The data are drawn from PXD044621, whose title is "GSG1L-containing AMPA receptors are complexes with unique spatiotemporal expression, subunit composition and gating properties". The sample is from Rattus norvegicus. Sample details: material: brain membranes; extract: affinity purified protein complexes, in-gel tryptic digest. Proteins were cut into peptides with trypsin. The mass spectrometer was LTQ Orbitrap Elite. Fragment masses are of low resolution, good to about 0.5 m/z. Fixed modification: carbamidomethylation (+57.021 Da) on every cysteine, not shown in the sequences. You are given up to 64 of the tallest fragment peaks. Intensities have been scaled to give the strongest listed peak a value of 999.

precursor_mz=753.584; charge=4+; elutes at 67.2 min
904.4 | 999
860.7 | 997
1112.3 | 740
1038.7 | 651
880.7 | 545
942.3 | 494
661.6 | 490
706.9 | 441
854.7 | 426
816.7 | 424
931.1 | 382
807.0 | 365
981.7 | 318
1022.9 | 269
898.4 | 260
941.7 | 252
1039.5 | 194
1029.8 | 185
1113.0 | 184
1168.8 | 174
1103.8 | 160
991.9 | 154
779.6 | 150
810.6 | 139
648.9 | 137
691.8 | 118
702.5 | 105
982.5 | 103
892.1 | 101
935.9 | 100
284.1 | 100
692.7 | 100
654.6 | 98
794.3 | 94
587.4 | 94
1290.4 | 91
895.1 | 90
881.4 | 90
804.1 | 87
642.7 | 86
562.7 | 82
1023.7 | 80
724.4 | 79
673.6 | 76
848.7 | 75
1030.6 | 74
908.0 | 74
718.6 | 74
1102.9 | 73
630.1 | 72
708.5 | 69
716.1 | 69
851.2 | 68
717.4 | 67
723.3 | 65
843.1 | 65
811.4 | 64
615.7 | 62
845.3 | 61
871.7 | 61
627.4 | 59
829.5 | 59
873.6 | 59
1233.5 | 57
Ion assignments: nothing assigned
Proposed peptides: not identified
Observed mass: 3010.307 Da